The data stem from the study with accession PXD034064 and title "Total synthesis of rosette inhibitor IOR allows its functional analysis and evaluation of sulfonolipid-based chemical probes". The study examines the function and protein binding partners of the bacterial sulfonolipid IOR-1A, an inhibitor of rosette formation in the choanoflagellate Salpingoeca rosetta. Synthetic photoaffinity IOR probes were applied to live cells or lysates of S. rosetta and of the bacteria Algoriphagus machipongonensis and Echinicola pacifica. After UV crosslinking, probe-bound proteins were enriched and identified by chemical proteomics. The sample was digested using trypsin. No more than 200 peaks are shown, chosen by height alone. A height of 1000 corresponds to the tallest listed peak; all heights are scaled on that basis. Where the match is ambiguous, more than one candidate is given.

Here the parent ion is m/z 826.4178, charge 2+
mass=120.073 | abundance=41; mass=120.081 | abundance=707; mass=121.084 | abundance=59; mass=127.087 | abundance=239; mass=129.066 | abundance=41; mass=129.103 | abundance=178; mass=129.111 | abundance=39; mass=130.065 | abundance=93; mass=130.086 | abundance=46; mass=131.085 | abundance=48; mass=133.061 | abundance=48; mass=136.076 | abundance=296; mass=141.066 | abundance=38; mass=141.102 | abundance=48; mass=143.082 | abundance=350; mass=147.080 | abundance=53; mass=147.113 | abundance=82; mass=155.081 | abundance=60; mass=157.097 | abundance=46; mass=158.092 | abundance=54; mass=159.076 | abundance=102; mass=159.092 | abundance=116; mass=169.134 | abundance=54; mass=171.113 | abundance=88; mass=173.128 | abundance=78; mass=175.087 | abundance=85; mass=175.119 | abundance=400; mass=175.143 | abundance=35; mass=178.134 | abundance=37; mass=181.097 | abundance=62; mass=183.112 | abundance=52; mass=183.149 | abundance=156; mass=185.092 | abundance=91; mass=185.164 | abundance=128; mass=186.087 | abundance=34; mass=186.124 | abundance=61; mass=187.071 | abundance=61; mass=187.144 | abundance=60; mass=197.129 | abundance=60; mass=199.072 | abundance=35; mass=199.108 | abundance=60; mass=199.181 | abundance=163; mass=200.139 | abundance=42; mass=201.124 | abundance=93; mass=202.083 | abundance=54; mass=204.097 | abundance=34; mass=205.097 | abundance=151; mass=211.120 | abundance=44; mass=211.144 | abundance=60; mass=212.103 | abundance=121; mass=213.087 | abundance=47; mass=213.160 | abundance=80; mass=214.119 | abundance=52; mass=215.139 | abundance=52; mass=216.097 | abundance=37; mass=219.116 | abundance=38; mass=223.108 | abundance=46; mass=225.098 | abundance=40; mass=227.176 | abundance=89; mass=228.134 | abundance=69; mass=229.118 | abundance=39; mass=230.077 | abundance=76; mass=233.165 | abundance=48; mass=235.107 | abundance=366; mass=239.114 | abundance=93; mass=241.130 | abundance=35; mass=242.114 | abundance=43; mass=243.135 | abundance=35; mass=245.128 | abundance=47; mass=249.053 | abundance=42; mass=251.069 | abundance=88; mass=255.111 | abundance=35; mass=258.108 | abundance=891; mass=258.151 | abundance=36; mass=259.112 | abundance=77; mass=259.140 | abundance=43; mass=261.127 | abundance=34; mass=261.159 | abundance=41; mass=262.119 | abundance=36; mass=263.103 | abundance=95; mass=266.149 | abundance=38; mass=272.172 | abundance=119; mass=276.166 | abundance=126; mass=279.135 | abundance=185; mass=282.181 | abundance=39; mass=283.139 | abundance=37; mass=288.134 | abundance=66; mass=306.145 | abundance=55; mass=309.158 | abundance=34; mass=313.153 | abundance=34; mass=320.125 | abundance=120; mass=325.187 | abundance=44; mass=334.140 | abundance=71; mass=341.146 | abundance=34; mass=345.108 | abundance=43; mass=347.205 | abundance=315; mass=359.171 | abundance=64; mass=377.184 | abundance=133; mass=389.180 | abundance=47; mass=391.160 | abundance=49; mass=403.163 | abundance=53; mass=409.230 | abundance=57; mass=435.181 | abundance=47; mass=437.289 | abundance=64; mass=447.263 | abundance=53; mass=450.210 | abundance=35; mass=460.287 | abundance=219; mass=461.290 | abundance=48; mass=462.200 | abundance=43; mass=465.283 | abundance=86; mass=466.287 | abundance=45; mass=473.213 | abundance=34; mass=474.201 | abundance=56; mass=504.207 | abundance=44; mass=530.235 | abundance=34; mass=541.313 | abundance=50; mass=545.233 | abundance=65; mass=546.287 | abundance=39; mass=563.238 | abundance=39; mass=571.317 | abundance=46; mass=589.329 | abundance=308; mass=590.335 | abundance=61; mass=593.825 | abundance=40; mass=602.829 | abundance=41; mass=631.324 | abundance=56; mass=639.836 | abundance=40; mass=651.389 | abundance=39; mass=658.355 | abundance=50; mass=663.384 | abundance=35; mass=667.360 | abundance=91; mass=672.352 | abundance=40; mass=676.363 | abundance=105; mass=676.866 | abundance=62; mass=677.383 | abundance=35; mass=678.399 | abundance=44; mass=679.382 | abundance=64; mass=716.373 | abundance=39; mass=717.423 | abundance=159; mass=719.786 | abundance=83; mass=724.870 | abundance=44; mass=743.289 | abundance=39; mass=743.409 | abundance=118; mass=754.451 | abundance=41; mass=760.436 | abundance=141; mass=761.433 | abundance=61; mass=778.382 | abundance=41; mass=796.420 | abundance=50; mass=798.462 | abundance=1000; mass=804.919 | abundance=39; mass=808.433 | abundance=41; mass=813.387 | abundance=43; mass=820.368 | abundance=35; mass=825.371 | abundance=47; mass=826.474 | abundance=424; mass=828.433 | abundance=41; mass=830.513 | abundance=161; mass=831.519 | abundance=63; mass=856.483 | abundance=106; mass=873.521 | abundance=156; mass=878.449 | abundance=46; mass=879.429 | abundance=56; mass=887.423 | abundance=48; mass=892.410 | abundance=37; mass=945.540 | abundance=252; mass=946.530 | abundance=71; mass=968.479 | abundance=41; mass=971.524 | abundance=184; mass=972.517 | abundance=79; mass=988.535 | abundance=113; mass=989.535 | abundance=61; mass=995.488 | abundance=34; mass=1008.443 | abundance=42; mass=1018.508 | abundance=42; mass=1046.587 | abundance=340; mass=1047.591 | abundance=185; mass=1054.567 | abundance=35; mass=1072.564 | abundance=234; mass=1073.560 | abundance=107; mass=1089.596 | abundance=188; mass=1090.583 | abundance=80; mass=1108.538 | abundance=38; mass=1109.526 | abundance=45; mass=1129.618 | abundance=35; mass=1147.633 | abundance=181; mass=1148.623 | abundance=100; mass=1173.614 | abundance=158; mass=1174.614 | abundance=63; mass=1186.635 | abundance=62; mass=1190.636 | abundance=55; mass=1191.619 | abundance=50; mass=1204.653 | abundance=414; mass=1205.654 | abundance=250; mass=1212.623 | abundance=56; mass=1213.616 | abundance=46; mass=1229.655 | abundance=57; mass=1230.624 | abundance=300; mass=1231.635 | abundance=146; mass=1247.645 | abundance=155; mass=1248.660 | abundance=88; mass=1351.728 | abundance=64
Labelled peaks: 258.108 is b3; 120.081 is immonium F; 175.119 is y1; 143.082 is b2; 347.205 is y3; 589.329 is y5; 1230.624 is y11-NH3; 1072.564 is y9-NH3; 460.287 is y4; 1089.596 is y9; 971.524 is y8-NH3; 1173.614 is y10-NH3; 873.521 is y7; 1247.645 is y11; 1231.635 is y11-NH3 isotope; 760.436 is y6; 276.166 is y2; 320.125 is internal-DFG; 743.409 is y6-NH3; 988.535 is y8; 1073.560 is y9-NH3 isotope; 856.483 is y7-NH3; 259.112 is b3 isotope; 334.140 is internal-ADF; 288.134 is internal-FGT-H2O; 545.233 is b6-H2O; 1174.614 is y10-NH3 isotope; 590.335 is y5 isotope; 989.535 is y8 isotope; 761.433 is y6 isotope; 121.084 is immonium F isotope; 1229.655 is y11-H2O; 306.145 is internal-FGT; 1190.636 is y10; 158.092 is y1-NH3; 391.160 is internal-ADFG; 461.290 is y4 isotope; 571.317 is y5-H2O; 259.140 is y2-NH3; 462.200 is b5; 563.238 is b6; 892.410 is b9
Best match: AADFGTTDLK[+43.0058]EIATR
Match probability: 0.90
PTMs: carbamylation on K10
Formula: C70H114N20O26
Bonds covered: 13 of 14
Source protein: Adenosine kinase (PTSG_06959, F2UFA9)